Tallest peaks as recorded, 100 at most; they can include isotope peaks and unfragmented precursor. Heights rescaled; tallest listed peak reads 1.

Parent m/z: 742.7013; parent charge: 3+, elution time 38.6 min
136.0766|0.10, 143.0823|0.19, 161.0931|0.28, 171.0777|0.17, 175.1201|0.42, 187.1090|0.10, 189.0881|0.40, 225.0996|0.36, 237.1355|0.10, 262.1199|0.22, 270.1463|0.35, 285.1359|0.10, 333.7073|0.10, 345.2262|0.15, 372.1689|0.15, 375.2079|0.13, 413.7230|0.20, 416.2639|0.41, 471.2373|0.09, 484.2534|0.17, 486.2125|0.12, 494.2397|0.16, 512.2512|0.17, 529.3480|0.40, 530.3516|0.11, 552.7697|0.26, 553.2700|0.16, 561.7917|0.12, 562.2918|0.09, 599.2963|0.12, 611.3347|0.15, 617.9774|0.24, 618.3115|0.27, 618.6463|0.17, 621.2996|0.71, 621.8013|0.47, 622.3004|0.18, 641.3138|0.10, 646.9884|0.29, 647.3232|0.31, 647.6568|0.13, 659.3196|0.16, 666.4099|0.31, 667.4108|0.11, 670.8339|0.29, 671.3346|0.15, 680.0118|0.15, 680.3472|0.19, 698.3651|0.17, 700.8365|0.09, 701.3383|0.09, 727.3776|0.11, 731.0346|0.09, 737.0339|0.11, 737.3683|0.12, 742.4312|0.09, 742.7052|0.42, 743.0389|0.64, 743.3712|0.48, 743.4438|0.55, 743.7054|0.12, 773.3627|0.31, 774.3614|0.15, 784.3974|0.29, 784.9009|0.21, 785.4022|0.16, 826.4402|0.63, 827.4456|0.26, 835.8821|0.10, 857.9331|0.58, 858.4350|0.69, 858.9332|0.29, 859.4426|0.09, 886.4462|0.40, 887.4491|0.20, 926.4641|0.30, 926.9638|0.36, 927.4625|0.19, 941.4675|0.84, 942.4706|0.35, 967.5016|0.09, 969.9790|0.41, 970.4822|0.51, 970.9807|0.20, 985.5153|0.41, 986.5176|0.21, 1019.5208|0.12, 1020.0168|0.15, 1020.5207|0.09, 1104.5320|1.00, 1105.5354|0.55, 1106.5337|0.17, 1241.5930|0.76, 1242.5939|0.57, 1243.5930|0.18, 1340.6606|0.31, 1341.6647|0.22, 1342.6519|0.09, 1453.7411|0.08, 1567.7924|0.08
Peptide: STVSHFNIVHYDC[+57.0215]HLAAVR
Confidence in the match: near certain, 99%
Formula: C98H148N30O28S | Monoisotopic mass: 2225.0800 Da | Precursor mass error: +0.9 ppm | Observed mass: 2225.082 Da | Cleavage: one end was not made by the enzyme | Order taken from the database: S1-T2, A17-V18
What each peak is:
  1104.5320 y9
  941.4675 y8
  1241.5930 y10
  621.2996 y10²⁺
  858.4350 y14²⁺ iso1
  743.0389 precursor³⁺ iso1
  826.4402 y7
  857.9331 y14²⁺
  1242.5939 y10 iso1
  1105.5354 y9 iso1
  970.4822 y16²⁺ iso1
  743.3712 precursor³⁺ iso2
  621.8013 y10²⁺ iso1
  742.7052 precursor³⁺
  175.1201 y1
  985.5153 b9
  416.2639 y4
  969.9790 y16²⁺
  529.3480 y5
  189.0881 b2
  886.4462 b8
  926.9638 y15²⁺ iso1
  225.0996 internal SH
  942.4706 y8 iso1
  270.1463 b3-H2O
  666.4099 y6
  773.3627 b7
  647.3232 y16³⁺ iso1
  1340.6606 y11
  926.4641 y15²⁺
  784.3974 y13²⁺
  670.8339 y11²⁺
  858.9332 y14²⁺ iso2
  646.9884 y16³⁺
  161.0931 a2
  827.4456 y7 iso1
  552.7697 y9²⁺
  1341.6647 y11 iso1
  262.1199 internal FN
  986.5176 b9 iso1
  784.9009 y13²⁺ iso1
  887.4491 b8 iso1
  970.9807 y16²⁺ iso2
  413.7230 y7²⁺
  927.4625 y15²⁺ iso2
  680.3472 y17³⁺ iso1
  143.0823 internal AA
  1243.5930 y10 iso2
  622.3004 y10²⁺ iso2
  171.0777 b2-H2O
  484.2534 b9-H2O²⁺
  512.2512 b5
  1106.5337 y9 iso2
  494.2397 b5-H2O
  659.3196 b6
  785.4022 y13²⁺ iso2
  553.2700 y9²⁺ iso1
  680.0118 y17³⁺
  345.2262 y3
  372.1689 internal SHF
  774.3614 b7 iso1
  671.3346 y11²⁺ iso1
  1020.0168 y17²⁺ iso1
  375.2079 internal FNI
  647.6568 y16³⁺ iso2
  486.2125 internal SHFN
  561.7917 b10²⁺
  737.3683 precursor-NH3³⁺ iso1
  743.7054 precursor³⁺ iso3
  1019.5208 y17²⁺
  667.4108 y6 iso1
  530.3516 y5 iso1
  737.0339 precursor-NH3³⁺
  727.3776 y12²⁺
  136.0766 imm(Y)
  333.7073 y6²⁺
  641.3138 b6-H2O
  285.1359 internal HF
  237.1355 internal VH
  187.1090 internal VS
  700.8365 b12²⁺
  471.2373 y8²⁺
  859.4426 y14²⁺ iso3
  562.2918 b10²⁺ iso1
  1020.5207 y17²⁺ iso2
  967.5016 b9-H2O
  701.3383 b12²⁺ iso1
  1453.7411 y12
  1567.7924 y13

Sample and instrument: Digestion protease: trypsin. Mass spectrometer Orbitrap Exploris 480, fragmentation HCD.